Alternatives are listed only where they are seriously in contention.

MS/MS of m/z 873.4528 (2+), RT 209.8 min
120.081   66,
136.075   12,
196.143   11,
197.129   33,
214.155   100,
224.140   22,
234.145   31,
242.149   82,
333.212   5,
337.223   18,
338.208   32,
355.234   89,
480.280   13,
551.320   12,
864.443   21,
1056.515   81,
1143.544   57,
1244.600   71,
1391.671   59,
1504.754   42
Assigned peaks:
- imm F, 120.081
- imm Y, 136.075
- a2, 214.155
- b2-H2O, 224.140
- y2, 234.145
- b2, 242.149
- y3, 333.212
- b3-H2O, 337.223
- b3-NH3, 338.208
- b3, 355.234
- y4, 480.280
- y5, 551.320
- precursor-H2O++, 864.443
- y9, 1056.515
- y10, 1143.544
- y11, 1244.600
- y12, 1391.671
- y13, 1504.754
Call: QLLFTSPNYMAFVSK
Probability: 99%
Modified residues: none
Theoretical neutral mass: 1744.8858 Da
Intensity explained: 95%
Backbone bonds with an ion: 9 of 14
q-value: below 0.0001
Order not shown by the fragments: Q1-L2, P7-M10, S14-K15

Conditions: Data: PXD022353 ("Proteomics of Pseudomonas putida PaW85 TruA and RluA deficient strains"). Material from Pseudomonas putida KT2440 was analysed. Experimental condition: strain: PaW85 (KT2440 isogenic); material: whole cells; genotype: truA deletion; medium: M9 glucose + casamino acids; time: mid-log phase. Digestion protease: trypsin. Acquisition was done on LTQ Orbitrap XL.